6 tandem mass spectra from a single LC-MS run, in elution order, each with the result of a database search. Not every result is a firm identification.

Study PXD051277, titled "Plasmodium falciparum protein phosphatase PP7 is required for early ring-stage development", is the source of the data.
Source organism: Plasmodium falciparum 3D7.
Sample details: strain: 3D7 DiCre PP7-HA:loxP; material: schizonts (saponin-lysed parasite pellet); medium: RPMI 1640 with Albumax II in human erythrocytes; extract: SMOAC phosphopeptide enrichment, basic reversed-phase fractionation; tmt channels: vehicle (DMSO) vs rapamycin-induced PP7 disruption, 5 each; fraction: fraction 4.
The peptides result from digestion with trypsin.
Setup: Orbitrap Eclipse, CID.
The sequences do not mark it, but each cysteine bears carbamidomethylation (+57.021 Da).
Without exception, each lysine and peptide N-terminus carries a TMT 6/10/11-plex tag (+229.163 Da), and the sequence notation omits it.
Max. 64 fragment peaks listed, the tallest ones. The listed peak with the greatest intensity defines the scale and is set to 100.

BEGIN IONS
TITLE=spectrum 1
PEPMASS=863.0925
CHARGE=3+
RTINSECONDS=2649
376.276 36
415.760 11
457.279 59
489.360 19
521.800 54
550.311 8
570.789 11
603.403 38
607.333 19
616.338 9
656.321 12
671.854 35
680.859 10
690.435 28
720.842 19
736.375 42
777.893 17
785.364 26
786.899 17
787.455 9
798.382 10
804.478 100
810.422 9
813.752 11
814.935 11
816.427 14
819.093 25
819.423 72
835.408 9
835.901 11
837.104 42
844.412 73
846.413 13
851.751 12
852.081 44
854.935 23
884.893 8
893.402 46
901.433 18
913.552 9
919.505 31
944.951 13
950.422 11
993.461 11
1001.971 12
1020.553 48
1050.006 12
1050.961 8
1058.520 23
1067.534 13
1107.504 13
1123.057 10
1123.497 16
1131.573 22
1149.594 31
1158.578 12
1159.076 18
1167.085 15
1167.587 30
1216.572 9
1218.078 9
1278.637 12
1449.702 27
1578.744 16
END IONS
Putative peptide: ENNVVMNQTNN[Deamidated]MFMSGGLK, very low or ENNVVMNQTN[Deamidated]NMFMSGGLK, very low
Peak labels under the best match:
m/z 376.276: y(1)
m/z 489.360: y(2)
m/z 603.403: y(4)
m/z 690.435: y(5)
m/z 1158.578: b(8)
m/z 656.321: y(10)-NH3 2+

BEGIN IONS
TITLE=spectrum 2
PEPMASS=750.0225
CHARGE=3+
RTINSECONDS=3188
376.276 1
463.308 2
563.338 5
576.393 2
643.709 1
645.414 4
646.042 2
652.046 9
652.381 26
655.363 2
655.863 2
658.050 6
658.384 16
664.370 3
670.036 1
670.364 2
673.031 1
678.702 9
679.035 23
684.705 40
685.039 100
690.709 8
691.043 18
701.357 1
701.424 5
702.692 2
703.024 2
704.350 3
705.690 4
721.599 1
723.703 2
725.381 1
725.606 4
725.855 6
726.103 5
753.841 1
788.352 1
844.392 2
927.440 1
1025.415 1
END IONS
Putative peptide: S[Phospho]SIVRRNTS[Phospho]DS[Phospho]LSK, low or SS[Phospho]IVRRNTS[Phospho]DS[Phospho]LSK, very low or SSIVRRNT[Phospho]S[Phospho]DS[Phospho]LSK, very low
Localization is not certain.
Peak labels under the best match:
m/z 376.276: y(1)
m/z 463.308: y(2)
m/z 576.393: y(3)
m/z 1025.415: y(6)
m/z 645.414: y(4)-H3PO4
m/z 725.381: y(4)-H2O
m/z 927.440: y(6)-H3PO4
m/z 563.338: b(8)-H3PO4 2+
m/z 704.350: b(10)-H3PO4 2+
m/z 844.392: b(12)-H3PO4 2+

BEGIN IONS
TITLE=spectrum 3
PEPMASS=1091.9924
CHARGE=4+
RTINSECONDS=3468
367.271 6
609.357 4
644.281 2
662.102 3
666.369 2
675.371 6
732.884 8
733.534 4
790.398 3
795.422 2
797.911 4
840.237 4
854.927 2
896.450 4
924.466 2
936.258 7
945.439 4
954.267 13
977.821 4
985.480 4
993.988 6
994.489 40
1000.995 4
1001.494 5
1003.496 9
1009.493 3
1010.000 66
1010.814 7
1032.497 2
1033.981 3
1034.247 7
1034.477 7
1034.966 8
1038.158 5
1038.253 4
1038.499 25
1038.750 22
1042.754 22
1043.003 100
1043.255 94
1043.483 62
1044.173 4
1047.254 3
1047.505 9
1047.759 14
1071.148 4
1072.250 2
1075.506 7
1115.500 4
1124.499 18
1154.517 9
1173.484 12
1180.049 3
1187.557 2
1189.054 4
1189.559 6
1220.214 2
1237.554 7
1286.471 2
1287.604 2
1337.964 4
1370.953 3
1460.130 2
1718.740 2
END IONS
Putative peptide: HLEGEEDDT[Phospho]KNT[Phospho]ENDPNVEDDEEENDKK selected as M+1, high
Formula: C162[13C]16H281N41[15N]4O77P2
Calculated monoisotopic mass: 4362.9349 Da
Peak labels:
m/z 733.534: y(2)
m/z 367.271: y(2) 2+
m/z 675.371: y(7) 2+
m/z 732.884: y(8) 2+
m/z 790.398: y(9) 2+
m/z 854.927: y(10) 2+
m/z 1010.000: y(13) 2+
m/z 1189.054: y(16) 2+
m/z 609.357: b(3)
m/z 795.422: b(5)
m/z 924.466: b(6)
m/z 1154.517: b(8)
m/z 1173.484: b(15) 2+
m/z 1000.995: y(13)-H2O 2+
m/z 1001.494: y(13)-NH3 2+
m/z 1180.049: y(16)-H2O 2+
m/z 1287.604: y(18)-H3PO4 2+
m/z 1237.554: b(9)-H3PO4
m/z 797.911: b(10)-H3PO4 2+
m/z 945.439: b(12)-H3PO4 2+
m/z 1124.499: b(15)-H3PO4 2+
m/z 1189.559: y(16) 2+ isotope

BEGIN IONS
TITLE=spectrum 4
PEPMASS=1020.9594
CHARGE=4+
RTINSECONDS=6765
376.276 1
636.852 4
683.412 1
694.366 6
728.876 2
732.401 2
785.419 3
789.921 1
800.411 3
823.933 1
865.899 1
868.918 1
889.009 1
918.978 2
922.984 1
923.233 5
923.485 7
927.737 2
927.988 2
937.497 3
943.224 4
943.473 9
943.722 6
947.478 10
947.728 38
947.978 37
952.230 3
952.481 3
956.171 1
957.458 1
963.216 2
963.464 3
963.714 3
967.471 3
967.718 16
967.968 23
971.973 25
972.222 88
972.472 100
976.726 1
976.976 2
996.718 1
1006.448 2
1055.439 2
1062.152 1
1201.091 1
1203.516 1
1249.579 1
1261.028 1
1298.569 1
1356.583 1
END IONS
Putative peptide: IGGNNDKDDS[Phospho]LS[Phospho]CDNIS[Phospho]NGYLS[Phospho]ETKK, low or IGGNNDKDDS[Phospho]LS[Phospho]CDNIS[Phospho]NGYLSET[Phospho]KK, very low
Localization is not certain.
Peak labels under the best match:
m/z 376.276: y(1)
m/z 732.401: y(8) 2+
m/z 800.411: b(6)
m/z 636.852: b(8) 2+
m/z 694.366: b(9) 2+
m/z 1055.439: b(14) 2+
m/z 683.412: y(8)-H3PO4 2+
m/z 823.933: y(10)-H3PO4 2+
m/z 937.497: y(12)-H3PO4 2+
m/z 1298.569: y(17)-H3PO4 2+
m/z 728.876: b(10)-H3PO4 2+
m/z 785.419: b(11)-H3PO4 2+
m/z 868.918: b(12)-H3PO4 2+
m/z 1006.448: b(14)-H3PO4 2+
m/z 1203.516: b(17)-H3PO4 2+

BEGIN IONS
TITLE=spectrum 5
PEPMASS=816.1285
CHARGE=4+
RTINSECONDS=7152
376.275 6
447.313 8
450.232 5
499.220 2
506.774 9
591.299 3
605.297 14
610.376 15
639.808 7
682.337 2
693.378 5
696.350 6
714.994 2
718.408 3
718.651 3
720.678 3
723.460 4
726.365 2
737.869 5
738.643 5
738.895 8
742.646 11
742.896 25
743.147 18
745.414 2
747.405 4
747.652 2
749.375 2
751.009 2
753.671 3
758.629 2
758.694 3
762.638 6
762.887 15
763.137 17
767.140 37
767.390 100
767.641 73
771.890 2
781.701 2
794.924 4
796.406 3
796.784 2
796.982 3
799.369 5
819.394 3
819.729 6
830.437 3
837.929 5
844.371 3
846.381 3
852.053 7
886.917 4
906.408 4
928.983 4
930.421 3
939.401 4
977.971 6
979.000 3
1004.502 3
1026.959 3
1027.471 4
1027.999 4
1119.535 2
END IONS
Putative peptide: SNYVHS[Phospho]IVS[Phospho]IT[Phospho]DKDNS[Phospho]IYAK, high
Formula: C123[13C]12H220N29[15N]3O52P4
Calculated monoisotopic mass: 3260.4818 Da
Peak labels:
m/z 376.275: y(1)
m/z 447.313: y(2)
m/z 610.376: y(3)
m/z 723.460: y(4)
m/z 1004.502: y(6)
m/z 1119.535: y(7)
m/z 738.895: y(8) 2+
m/z 796.406: y(9) 2+
m/z 886.917: y(10) 2+
m/z 1026.959: y(12) 2+
m/z 693.378: b(4)
m/z 830.437: b(5)
m/z 499.220: b(6) 2+
m/z 605.297: b(8) 2+
m/z 714.994: b(13) 3+
m/z 837.929: y(10)-H3PO4 2+
m/z 977.971: y(12)-H3PO4 2+
m/z 450.232: b(6)-H3PO4 2+
m/z 506.774: b(7)-H3PO4 2+
m/z 639.808: b(9)-H3PO4 2+
m/z 696.350: b(10)-H3PO4 2+
m/z 844.371: b(12)-H3PO4 2+
m/z 767.390: internal IT[Phospho]DK

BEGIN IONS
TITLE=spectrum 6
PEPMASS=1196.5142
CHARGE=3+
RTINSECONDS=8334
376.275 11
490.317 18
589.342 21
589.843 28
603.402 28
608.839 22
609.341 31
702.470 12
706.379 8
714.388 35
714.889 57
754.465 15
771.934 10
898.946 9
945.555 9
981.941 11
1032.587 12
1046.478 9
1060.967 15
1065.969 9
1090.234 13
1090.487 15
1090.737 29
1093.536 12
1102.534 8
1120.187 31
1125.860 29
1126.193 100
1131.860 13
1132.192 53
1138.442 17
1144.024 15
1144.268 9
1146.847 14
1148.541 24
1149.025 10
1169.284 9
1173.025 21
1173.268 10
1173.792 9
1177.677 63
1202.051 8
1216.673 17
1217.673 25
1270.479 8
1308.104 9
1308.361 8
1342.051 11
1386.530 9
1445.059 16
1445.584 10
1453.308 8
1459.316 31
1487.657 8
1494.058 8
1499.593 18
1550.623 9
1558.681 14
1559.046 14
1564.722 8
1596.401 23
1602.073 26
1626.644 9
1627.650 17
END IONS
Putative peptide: SSGYDS[Phospho]SYNDLQSS[Phospho]S[Phospho]LPNPSSNEVLNK, very low or SSGYDS[Phospho]SYNDLQS[Phospho]SS[Phospho]LPNPSSNEVLNK, very low or SSGYDS[Phospho]SYNDLQS[Phospho]S[Phospho]SLPNPSSNEVLNK, very low or SSGY[Phospho]DSSYNDLQS[Phospho]SS[Phospho]LPNPSSNEVLNK, very low
Localization is not certain.
Peak labels under the best match:
m/z 376.275: y(1)
m/z 490.317: y(2)
m/z 603.402: y(3)
m/z 702.470: y(4)
m/z 945.555: y(6)
m/z 1032.587: y(7)
m/z 1216.673: y(9)
m/z 608.839: y(9) 2+
m/z 714.388: y(11) 2+
m/z 1270.479: b(9)
m/z 1626.644: b(12)
m/z 1627.650: y(26)-NH3 2+
m/z 609.341: y(9) 2+ isotope
m/z 714.889: y(11) 2+ isotope
m/z 1217.673: y(9) isotope